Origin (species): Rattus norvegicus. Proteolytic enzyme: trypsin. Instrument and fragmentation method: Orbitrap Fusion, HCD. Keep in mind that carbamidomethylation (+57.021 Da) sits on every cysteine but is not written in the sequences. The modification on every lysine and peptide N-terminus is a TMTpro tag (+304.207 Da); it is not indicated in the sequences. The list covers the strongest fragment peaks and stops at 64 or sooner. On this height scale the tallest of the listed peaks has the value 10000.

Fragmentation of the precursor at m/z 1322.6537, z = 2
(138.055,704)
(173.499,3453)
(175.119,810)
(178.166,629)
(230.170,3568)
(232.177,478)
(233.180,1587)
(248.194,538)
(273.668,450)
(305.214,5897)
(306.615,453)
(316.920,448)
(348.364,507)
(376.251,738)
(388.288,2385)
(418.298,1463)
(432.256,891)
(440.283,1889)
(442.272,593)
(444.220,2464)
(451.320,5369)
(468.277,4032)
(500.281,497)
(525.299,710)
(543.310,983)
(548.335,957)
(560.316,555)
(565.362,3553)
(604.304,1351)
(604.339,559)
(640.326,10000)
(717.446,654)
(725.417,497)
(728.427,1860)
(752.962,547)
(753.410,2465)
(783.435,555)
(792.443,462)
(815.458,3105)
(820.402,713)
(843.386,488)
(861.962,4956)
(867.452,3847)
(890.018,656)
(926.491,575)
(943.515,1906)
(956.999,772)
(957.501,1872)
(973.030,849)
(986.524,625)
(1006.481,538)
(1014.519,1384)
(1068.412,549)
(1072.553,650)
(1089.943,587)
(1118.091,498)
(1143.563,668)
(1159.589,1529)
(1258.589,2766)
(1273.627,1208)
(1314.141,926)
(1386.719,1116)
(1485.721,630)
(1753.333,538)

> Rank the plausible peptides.
YGDINFEDLNSEQSYNK
Assignment confidence: confident, 99%

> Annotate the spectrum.
305.214 [whole tag]; 440.283 [a1+]; 451.320 [y1+]; 468.277 [b1+]; 525.299 [b2+]; 548.335 [y2-NH3+]; 565.362 [y2+]; 640.326 [b3+]; 725.417 [a4+]; 728.427 [y3+]; 753.410 [b4+]; 815.458 [y4+]; 867.452 [b5+]; 926.491 [y5-NH3+]; 943.515 [y5+]; 986.524 [a6+]; 1014.519 [b6+]; 1072.553 [y6+]; 1143.563 [b7+]; 1159.589 [y7+]; 1258.589 [b8+]; 1273.627 [y8+]; 1314.141 [parent-NH3++]; 1386.719 [y9+]; 1485.721 [b10+]

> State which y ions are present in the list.
y1, y2, y3, y4, y5, y6, y7, y8 and y9.

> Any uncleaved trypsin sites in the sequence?
It has none.

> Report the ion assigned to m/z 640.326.
Ion: b3+. m/z: 640.326. Corresponds to the first 3 residues (YGD), charge 1+.